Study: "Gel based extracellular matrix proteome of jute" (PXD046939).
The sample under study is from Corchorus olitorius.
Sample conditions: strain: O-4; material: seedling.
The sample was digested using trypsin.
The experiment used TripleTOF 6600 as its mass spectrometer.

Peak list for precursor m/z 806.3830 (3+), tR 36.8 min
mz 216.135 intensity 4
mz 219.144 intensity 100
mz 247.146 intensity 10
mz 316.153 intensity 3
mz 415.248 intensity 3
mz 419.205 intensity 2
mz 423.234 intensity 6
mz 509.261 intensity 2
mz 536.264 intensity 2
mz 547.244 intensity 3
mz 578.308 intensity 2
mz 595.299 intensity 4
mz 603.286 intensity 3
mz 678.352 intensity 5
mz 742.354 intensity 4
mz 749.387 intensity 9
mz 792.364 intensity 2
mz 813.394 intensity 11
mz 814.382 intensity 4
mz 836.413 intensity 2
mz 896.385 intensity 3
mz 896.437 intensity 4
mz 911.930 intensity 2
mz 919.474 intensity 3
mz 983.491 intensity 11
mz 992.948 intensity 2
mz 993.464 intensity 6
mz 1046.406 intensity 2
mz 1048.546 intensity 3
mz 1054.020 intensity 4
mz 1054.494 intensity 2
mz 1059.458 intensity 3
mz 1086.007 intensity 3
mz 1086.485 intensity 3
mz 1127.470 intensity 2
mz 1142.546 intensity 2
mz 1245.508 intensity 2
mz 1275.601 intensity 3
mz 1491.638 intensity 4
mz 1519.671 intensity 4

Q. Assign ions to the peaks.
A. y3 at 423.234, y5 at 595.299, y6 at 742.354, y7 at 813.394, y9 at 983.491, y11 at 1275.601, y13 at 1519.671, y17^2 at 992.948, y19^2 at 1086.007, b2 at 247.146, b10 at 1142.546, b13 at 1491.638, b16^2 at 911.930, y6-CH4SO at 678.352, y7-CH4SO at 749.387, y10-CH4SO at 1048.546, y19-CH4SO^2 at 1054.020, b4-H2O at 415.248, b5-H2O at 578.308, a2 at 219.144, int SK at 216.135

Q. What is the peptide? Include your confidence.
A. FVSVYSSKEDYEGIAM[Oxidation]TAEFK
Match probability: 99%
Next best: nothing close

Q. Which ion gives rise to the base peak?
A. The ion at m/z 219.144 is a2, corresponding to the first 2 residues (FV), charge 1+, minus CO.

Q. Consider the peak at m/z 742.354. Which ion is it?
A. Peak at m/z 742.354, assigned y6: the last 6 residues (MTAEFK), charge 1+.

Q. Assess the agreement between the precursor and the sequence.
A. Theoretical m/z = 806.3788, thus error = +5.3 ppm.